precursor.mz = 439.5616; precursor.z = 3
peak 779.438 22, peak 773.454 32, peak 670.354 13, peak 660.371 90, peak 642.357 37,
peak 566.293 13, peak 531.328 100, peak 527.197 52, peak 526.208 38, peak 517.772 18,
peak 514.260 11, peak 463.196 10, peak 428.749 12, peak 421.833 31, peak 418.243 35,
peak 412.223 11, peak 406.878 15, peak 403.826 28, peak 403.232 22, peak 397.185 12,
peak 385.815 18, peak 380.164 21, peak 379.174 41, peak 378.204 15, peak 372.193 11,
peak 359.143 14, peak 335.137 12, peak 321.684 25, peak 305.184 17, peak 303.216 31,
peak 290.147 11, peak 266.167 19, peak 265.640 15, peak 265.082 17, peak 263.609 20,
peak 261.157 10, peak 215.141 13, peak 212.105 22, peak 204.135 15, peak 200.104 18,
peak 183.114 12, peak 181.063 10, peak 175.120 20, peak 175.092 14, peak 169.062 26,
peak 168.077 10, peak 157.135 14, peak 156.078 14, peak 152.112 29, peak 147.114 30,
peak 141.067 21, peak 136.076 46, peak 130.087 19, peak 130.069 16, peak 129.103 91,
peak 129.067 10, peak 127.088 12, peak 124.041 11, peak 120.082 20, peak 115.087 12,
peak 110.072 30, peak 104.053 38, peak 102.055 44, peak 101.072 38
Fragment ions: a1 at 101.072, immonium E at 102.055, immonium M at 104.053, y1-H2O at 129.103, y1-NH3 at 130.087, y1 at 147.114, y2++ at 152.112, b2-H2O at 168.077, b2-NH3 at 169.062, PN internal at 212.105, y4++ at 266.167, y2 at 303.216, y5-H2O++ at 321.684, PNM(ox) internal at 359.143, b4-H2O at 379.174, b4-NH3 at 380.164, b4 at 397.185, y3 at 418.243, y8++ at 517.772, b5-H2O at 526.208, b5-NH3 at 527.197, y4 at 531.328, y9++ at 566.293, y5-H2O at 642.357, y5 at 660.371, y6 at 773.454
Ranked matches:
#1 QGPNM(ox)LEIDRK - 99%
Modifications: oxidation on M5
Molecular formula: C54H93N17O19S
Theoretical neutral mass: 1315.6554 Da
Intensity explained: 59%
Bonds covered: 9 of 10
Protein match: Large ribosomal subunit protein mL38 (MRPL35, Q06678)
Location: 303-313
Observed mass: 1315.663 Da
Stretches of unproven order: Q1-G2

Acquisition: Taxon: Saccharomyces cerevisiae. Experimental condition: material: mitochondria; genotype: fmp40 deletion; method: Orbitrap Exploris 480, DDA positive mode. Cleaved with trypsin. Peptide fragmentation: HCD.